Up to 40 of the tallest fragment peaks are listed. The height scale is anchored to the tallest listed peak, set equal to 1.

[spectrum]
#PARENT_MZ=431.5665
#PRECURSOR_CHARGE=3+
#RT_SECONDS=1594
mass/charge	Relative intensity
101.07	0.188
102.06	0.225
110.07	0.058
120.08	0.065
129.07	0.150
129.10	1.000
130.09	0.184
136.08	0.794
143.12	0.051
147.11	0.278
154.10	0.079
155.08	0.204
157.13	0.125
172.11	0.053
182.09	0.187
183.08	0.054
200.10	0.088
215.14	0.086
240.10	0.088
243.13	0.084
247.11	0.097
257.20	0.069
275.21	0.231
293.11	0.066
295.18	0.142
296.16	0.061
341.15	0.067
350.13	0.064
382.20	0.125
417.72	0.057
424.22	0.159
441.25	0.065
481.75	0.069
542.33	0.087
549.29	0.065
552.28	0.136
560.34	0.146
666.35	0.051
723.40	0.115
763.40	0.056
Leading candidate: QALEQYEGVKK (prob. 0.99)
Calculated monoisotopic mass: 1291.6772 Da; Error: +0.4 ppm; Cleavages seen: 5 of 10; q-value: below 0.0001; Protein: Switch-associated protein 70 (Swap70, Q6A028); Position in protein: 512-522; Species: Mus musculus; Neutral mass: 1291.678 Da
Assigned peaks: 129.10 is y1-H2O; 136.08 is imm Y; 147.11 is y1; 275.21 is y2; 102.06 is imm E; 101.07 is a1; 182.09 is b2-H2O; 130.09 is y1-NH3; 424.22 is b4-H2O; 560.34 is y5; 295.18 is b3-H2O; 552.28 is b5-H2O; 723.40 is y6; 200.10 is b2; 542.33 is y5-H2O; 215.14 is int LE-CO; 243.13 is int LE; 257.20 is y2-H2O; 481.75 is y8-H2O²⁺; 293.11 is int YE; 350.13 is int YEG; 296.16 is b3-NH3; 417.72 is y7-NH3²⁺; 183.08 is b2-NH3; 172.11 is a2

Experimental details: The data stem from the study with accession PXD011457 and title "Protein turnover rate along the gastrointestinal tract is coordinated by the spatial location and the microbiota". Sample from Mus musculus. The sample: fraction: SAX fraction pH 11. Digestion protease: trypsin. Precursors were fragmented using HCD.